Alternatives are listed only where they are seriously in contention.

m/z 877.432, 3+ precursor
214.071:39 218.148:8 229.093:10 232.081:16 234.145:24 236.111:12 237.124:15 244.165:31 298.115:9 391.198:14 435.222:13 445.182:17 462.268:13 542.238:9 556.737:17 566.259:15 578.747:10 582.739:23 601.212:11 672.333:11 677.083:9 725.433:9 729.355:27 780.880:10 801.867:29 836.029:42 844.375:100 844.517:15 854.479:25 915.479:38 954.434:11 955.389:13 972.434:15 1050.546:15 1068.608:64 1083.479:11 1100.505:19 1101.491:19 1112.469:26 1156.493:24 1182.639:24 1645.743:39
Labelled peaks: 244.165 = y2; 672.333 = y6; 729.355 = y7; 844.375 = y8; 972.434 = y9; 1100.505 = y10; 725.433 = b6; 854.479 = b7; 1068.608 = b9; 1182.639 = b10; 954.434 = y9-H2O; 1083.479 = y10-NH3; 542.238 = y10-NH3++
Putative peptide: LVNRLEETINNSFQQDGGENQPK
Confidence: 0.90
PTMs: none; Elemental formula: C110H176N34O41; Intensity explained: 39%; Backbone bonds with an ion: 10 of 22; Protein: Tetratricopeptide repeat protein (SAMN05444388_109159, A0A1M5S7X6); Residues the ladder does not order: L1-E6, T8-I9, N11-F13, G18-Q21, P22-K23

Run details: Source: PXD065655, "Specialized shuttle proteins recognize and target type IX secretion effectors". The sample was sourced from Flavobacterium johnsoniae. Recorded for this sample: strain: CJ1827 (streptomycin-resistant derivative of ATCC 17061); material: cell lysate; medium: Casitone Yeast Extract (CYE); extract: anti-GFP co-immunoprecipitation after DSSO cross-linking. The peptides come from proteins digested with trypsin. The measurements were made on Q Exactive Plus. Peaks come from MaxQuant's processed lists, in which most multiply charged fragments are given as 1+.